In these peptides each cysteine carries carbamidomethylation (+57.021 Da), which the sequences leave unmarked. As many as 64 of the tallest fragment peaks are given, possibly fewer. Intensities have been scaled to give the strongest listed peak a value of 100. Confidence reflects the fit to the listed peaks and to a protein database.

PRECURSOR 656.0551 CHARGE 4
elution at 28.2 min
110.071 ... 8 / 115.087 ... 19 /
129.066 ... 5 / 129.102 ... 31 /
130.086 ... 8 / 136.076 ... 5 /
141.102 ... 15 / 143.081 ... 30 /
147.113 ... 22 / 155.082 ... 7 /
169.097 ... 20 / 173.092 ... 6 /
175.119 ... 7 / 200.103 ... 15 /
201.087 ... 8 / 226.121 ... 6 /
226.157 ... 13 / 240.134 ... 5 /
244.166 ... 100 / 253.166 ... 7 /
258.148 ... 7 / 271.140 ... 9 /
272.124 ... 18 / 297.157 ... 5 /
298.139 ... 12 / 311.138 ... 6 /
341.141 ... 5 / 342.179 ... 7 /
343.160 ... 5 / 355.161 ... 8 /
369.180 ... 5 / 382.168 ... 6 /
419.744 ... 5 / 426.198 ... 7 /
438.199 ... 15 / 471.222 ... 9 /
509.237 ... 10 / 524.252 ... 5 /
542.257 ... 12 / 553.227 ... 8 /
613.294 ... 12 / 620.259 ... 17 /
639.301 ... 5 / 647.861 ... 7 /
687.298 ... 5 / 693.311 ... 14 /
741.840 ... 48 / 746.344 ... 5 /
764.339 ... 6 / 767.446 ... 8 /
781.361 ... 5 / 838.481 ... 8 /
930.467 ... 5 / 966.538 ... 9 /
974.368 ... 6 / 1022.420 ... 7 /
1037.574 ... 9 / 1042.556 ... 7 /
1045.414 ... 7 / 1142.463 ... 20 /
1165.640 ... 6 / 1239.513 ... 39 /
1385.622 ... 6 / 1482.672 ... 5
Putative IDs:
1. AAEAGAAAPAEGTAPPAGDDAGKEEGDPK | very likely, 90%
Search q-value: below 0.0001
From protein: Brain abundant membrane attached signal protein 1 (BASP1, A0A5F9CFU9)
Residues: 146-174
Neutral mass: 2620.191 Da
Identified fragments:
110.071 ... 8 = n/a / 115.087 ... 19 = a2+ /
129.066 ... 5 = internal AG / 129.102 ... 31 = y1-H2O+ /
130.086 ... 8 = y1-NH3+ / 136.076 ... 5 = n/a /
141.102 ... 15 = internal AP-CO / 143.081 ... 30 = b2+ /
147.113 ... 22 = y1+ / 155.082 ... 7 = internal TA-H2O /
169.097 ... 20 = internal AP / 173.092 ... 6 = internal TA /
175.119 ... 7 = n/a / 200.103 ... 15 = internal AGA /
201.087 ... 8 = internal AE / 226.121 ... 6 = n/a /
226.157 ... 13 = y2-H2O+ / 240.134 ... 5 = internal AAP /
244.166 ... 100 = y2+ / 253.166 ... 7 = n/a /
258.148 ... 7 = n/a / 271.140 ... 9 = internal AGAA /
272.124 ... 18 = b3+ / 297.157 ... 5 = n/a /
298.139 ... 12 = internal PAE / 311.138 ... 6 = n/a /
341.141 ... 5 = n/a / 342.179 ... 7 = n/a /
343.160 ... 5 = b4+ / 355.161 ... 8 = internal PAEG /
369.180 ... 5 = internal APAE / 382.168 ... 6 = b5-H2O+ /
419.744 ... 5 = n/a / 426.198 ... 7 = n/a /
438.199 ... 15 = internal PPAGD / 471.222 ... 9 = b6+ /
509.237 ... 10 = n/a / 524.252 ... 5 = b7-H2O+ /
542.257 ... 12 = b7+ / 553.227 ... 8 = internal PPAGDD /
613.294 ... 12 = b8+ / 620.259 ... 17 = n/a /
639.301 ... 5 = n/a / 647.861 ... 7 = n/a /
687.298 ... 5 = n/a / 693.311 ... 14 = y14++ /
741.840 ... 48 = y15++ / 746.344 ... 5 = n/a /
764.339 ... 6 = n/a / 767.446 ... 8 = n/a /
781.361 ... 5 = n/a / 838.481 ... 8 = n/a /
930.467 ... 5 = n/a / 966.538 ... 9 = n/a /
974.368 ... 6 = n/a / 1022.420 ... 7 = n/a /
1037.574 ... 9 = n/a / 1042.556 ... 7 = n/a /
1045.414 ... 7 = n/a / 1142.463 ... 20 = n/a /
1165.640 ... 6 = n/a / 1239.513 ... 39 = n/a /
1385.622 ... 6 = y14+ / 1482.672 ... 5 = y15+
Probably mixed in: LRPESALAQAQK (2+), giving 767.446 [b7+] | 838.481 [b8+] | 966.538 [b9+] | 1037.574 [b10+] | 1042.556 [y10+] | 1165.640 [b11+]

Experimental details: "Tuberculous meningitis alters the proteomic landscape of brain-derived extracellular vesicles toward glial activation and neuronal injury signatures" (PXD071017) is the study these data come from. The origin of the sample is Oryctolagus cuniculus. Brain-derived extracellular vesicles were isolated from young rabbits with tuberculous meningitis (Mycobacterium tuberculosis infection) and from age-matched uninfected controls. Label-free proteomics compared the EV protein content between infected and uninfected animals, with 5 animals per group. Sample conditions: material: brain-derived extracellular vesicles. The protease here was trypsin. The mass spectrometer used for acquisition was Orbitrap Exploris 240.